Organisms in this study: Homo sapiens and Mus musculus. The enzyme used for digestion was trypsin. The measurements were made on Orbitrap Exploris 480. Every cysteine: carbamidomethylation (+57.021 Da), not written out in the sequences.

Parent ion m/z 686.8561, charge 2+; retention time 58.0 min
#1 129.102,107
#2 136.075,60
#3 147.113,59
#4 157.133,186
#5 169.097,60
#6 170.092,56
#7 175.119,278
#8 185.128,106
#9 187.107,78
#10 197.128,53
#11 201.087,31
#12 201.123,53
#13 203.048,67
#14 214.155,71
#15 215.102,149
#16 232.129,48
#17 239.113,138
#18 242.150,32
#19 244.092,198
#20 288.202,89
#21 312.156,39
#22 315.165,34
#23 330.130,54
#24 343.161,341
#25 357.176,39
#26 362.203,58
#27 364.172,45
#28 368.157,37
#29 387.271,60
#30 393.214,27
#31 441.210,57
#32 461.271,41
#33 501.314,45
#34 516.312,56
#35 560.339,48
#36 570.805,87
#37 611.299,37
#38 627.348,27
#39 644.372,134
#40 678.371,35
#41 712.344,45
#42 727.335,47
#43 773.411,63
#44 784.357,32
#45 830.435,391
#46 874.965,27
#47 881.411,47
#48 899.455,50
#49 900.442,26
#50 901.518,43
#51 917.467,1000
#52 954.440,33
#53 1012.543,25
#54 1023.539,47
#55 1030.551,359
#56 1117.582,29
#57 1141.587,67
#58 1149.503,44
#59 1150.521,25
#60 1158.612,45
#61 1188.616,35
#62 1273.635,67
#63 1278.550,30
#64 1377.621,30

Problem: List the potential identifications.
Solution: VDQLSGEQEVLR, very high

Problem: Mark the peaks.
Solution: y8 917.467, y7 830.435, y9 1030.551, b3 343.161, y1 175.119, internal DQ 244.092, b2 215.102, y5 644.372, y2 288.202, y10-H2O²⁺ 570.805, a2 187.107, internal QL-CO 214.155, y10-NH3 1141.587, y11 1273.635, y6 773.411, y3 387.271, y4 516.312, internal LS 201.123, y8-H2O 899.455, y10 1158.612, internal DQL 357.176, a3 315.165, internal QL 242.150, y5-NH3 627.348, y8-NH3 900.442, y9-H2O 1012.543

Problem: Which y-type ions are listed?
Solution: y1, y2, y3, y4, y5, y6, y7, y8, y9, y10 and y11.

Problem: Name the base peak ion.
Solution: The peak at m/z 917.467 is assigned to y8, which represents the last 8 residues (SGEQEVLR), charge 1+.